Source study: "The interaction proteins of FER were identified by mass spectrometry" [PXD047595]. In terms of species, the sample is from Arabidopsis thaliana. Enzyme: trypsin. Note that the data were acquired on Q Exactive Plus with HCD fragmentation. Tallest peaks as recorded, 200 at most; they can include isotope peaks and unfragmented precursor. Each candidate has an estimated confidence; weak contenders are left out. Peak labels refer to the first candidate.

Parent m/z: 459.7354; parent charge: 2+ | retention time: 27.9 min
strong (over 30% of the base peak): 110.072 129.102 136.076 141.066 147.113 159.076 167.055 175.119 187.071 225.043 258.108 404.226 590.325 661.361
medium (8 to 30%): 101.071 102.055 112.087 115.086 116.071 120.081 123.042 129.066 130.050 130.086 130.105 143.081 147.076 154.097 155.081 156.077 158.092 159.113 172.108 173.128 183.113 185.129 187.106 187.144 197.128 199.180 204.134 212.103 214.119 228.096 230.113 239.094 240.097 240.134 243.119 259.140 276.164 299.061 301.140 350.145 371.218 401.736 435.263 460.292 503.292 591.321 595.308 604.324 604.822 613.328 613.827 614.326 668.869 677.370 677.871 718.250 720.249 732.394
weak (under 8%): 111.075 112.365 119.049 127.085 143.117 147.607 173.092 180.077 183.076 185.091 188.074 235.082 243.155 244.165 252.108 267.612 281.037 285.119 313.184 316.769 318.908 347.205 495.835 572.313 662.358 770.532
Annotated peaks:
112.087 → immonium R-NH3
158.092 → y1-NH3
159.076 → a2
175.119 → y1
187.071 → b2
188.074 → b2 isotope
230.113 → a3
258.108 → b3
259.140 → y2-NH3
276.164 → y2
347.205 → y3
404.226 → y4
503.292 → y5
572.313 → y6-H2O
590.325 → y6
661.361 → y7
732.394 → y8
Candidates:
* ADAASVGATR, probability 0.99
Mods: none; Bond coverage: 8 of 9; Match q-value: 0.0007; Neutral mass: 917.456 Da; Cleavage: one end was not made by the enzyme; Stretches of unproven order: A1-D2